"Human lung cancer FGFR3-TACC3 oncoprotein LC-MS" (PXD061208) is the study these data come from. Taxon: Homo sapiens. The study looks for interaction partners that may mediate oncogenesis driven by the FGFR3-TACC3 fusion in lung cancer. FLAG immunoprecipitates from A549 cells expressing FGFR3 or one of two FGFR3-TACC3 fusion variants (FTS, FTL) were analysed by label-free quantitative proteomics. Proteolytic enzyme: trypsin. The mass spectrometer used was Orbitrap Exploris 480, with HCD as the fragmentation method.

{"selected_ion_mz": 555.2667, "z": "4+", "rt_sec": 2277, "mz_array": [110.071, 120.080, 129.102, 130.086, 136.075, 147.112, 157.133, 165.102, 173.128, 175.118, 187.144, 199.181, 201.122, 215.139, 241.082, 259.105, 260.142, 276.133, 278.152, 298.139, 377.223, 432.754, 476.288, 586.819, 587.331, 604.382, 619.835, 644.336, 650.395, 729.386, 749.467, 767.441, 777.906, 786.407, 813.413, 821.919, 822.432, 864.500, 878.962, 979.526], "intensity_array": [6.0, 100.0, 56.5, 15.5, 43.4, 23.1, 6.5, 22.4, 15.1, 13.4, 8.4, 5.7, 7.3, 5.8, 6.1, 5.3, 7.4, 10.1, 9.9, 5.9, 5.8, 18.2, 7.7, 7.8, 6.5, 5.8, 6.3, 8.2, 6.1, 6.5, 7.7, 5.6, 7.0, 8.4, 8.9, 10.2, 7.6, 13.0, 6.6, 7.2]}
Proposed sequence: FQEEMDTVMKDPYKVVMK (secure)
Modified residues: none
Molecular formula: C98H156N22O30S3
Theoretical neutral mass: 2217.0520 Da
Bonds covered: 10 of 17
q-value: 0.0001
Source protein: Nucleolar GTP-binding protein 2 (GNL2, Q13823)
Species: Homo sapiens
Measured neutral mass: 2217.038 Da
Order taken from the database: F1-Q2, E3-V8, M9-K10
Assigned peaks: 120.08 immonium F, 129.10 y1-H2O, 136.08 immonium Y, 147.11 y1, 432.75 y7 2+, 130.09 y1-NH3, 173.13 internal TV-CO, 864.50 y7, 276.13 b2, 278.15 y2, 476.29 y4, 260.14 y2-H2O, 201.12 internal TV, 979.53 y8, 619.84 y10 2+, 377.22 y3, 604.38 y5, 767.44 y6, 259.11 b2-NH3